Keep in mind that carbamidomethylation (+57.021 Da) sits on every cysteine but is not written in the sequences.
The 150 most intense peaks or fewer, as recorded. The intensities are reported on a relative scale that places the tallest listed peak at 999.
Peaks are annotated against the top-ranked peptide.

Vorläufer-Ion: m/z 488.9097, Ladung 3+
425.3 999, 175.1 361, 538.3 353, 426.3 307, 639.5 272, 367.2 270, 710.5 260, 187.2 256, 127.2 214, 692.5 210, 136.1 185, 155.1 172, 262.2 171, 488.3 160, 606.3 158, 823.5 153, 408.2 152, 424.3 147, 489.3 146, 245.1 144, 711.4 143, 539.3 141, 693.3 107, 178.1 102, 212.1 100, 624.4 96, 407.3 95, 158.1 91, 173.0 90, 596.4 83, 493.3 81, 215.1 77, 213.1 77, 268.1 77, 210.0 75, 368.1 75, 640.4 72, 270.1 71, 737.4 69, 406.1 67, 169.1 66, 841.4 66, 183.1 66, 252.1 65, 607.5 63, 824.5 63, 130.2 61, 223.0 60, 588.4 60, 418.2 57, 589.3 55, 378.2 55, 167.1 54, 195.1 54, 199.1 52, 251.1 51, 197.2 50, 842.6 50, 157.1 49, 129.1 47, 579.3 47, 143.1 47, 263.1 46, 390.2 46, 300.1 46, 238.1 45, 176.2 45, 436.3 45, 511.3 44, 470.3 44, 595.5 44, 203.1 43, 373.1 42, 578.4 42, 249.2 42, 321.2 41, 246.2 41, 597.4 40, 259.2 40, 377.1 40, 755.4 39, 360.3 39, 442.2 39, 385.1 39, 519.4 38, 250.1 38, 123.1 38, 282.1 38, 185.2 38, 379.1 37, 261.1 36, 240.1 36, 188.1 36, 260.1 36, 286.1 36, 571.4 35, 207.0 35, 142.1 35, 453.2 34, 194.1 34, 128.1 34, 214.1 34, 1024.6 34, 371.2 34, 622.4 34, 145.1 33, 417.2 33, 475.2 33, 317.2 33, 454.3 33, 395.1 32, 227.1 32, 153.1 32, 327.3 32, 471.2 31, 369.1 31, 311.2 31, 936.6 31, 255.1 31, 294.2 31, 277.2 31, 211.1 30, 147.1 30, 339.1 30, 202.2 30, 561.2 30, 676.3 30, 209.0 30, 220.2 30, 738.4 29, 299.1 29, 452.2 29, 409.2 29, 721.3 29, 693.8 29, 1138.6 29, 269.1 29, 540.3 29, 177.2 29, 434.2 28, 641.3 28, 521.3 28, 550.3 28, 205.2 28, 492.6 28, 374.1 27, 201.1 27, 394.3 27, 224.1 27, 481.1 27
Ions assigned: 175.1 [y1 +R], 262.2 [y2 +S], 425.3 [y3 +Y], 538.3 [y4 +L], 639.5 [y5 +T], 710.5 [y6 +A], 841.4 [y7 +M], 155.1 [b2 +GP], 212.1 [b3 +G], 424.3 [b5 +PD], 511.3 [b6 +S], 624.4 [b7 +L], 755.4 [b8 +M], 158.1 [y1-17], 245.1 [y2-17], 407.3 [y3-18], 408.2 [y3-17], 692.5 [y6-18], 493.3 [b6-18], 606.3 [b7-18], 127.2 [a2], 136.1 [immonium Y], 409.2 [y3-17 iso1], 426.3 [y3 iso1], 539.3 [y4 iso1], 607.5 [b7-18 iso1], 640.4 [y5 iso1], 693.3 [y6-18 iso1], 711.4 [y6 iso1]
Leading candidate: GPGPDSLMATLYSR 0.99
Calculated mass: 1463.7079 Da
Error: -0.4 ppm
Neutral mass: 1463.707 Da
Order not fixed by the main ion series: G1-P2, P4-D5

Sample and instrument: The protein sample was treated with trypsin for digestion. Fragmentation used: HCD. Fragments were measured at unit resolution, so match them within 0.5 m/z.